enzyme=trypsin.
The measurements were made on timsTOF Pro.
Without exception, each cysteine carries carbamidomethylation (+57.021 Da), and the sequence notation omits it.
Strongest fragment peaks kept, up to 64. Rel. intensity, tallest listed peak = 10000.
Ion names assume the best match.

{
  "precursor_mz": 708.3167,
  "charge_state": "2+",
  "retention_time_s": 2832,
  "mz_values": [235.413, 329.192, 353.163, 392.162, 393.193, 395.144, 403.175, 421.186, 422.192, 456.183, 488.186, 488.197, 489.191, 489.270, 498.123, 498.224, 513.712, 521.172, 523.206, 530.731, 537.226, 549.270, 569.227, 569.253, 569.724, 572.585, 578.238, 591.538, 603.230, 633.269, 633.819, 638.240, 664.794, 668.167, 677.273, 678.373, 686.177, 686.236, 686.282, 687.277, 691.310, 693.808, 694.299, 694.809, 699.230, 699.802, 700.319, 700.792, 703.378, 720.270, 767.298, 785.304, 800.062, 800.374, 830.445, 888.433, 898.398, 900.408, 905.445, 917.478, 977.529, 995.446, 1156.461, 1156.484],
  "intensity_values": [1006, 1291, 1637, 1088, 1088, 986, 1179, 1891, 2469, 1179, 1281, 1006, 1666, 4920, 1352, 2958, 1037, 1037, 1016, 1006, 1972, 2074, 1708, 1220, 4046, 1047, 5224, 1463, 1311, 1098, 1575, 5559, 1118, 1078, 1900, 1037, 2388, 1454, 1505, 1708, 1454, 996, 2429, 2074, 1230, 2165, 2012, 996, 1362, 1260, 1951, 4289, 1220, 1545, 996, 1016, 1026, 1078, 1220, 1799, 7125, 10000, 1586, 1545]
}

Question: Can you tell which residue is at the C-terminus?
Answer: Lysine, i.e. K.

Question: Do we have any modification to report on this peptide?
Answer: None to report.

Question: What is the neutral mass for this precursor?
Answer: 1414.619 Da = 2 × (m/z − 1.00728).

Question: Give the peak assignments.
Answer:
y4 523.206
y5 +D 638.240
y6 +F 785.304
y7 +L 898.398
y8 +P 995.446
y8++ 498.224
y9++ +C 578.238
b3 +FLC 421.186
y6-H2O 767.298
y9-H2O++ 569.227
y9-NH3++ 569.724
b3-H2O 403.175
a3 393.193
precursor-NH3++ 699.802

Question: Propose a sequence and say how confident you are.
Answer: FLCPLFDESCK - very high

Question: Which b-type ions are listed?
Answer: b3.

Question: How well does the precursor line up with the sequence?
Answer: Calculation gives m/z 708.3203, hence an error of -5.1 ppm.

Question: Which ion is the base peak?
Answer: m/z 995.446 is identified as y8, representing the last 8 residues (PLFDESCK), charge 1+.